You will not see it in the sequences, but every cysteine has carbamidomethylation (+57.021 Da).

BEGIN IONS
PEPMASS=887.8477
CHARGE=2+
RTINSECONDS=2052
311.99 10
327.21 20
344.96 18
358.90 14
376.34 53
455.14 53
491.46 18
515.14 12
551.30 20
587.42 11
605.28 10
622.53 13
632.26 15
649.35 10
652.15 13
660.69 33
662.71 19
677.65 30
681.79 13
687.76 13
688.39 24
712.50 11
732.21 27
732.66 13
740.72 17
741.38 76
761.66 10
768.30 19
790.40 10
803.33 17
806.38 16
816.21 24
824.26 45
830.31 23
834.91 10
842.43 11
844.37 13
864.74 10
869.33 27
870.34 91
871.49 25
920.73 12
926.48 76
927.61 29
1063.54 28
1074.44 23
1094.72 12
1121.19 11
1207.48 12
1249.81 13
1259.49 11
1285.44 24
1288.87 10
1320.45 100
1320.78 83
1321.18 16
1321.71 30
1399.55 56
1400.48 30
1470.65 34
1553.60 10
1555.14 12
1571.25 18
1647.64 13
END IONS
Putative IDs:
#1 YMCPCHGSQYDATGK [99%]
Mods: only the fixed ones
Monoisotopic mass: 1773.6909 Da
Mass error: -5.7 ppm
Matched intensity: 35%
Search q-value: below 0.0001
Source protein: plastoquinol--plastocyanin reductase (AB1Y20_010251, A0AB34K3G1)
Taxon: Prymnesium parvum
Precursor neutral mass: 1773.681 Da
Peak labels:
376.34  y4
491.46  y5
869.33  y8
926.48  y9
1063.54  y10
1320.45  y12
660.69  y12^2
455.14  b3
712.50  b5
1399.55  b11
1470.65  b12
1553.60  b13-H2O
927.61  y9 iso1
1400.48  b11 iso1

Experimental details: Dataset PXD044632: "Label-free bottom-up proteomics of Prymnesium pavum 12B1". The sample analysed here came from Prymnesium parvum. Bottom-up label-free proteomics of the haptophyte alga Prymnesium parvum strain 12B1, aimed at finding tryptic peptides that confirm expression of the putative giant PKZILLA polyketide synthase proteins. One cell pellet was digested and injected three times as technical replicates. Recorded for this sample: strain: 12B1; material: lyophilized cell pellet; extract: tryptic peptides (urea/SDS lysate). enzyme=trypsin. Instrument = Orbitrap Fusion; fragmentation = CID. Fragment masses are of low resolution, good to about 0.5 m/z.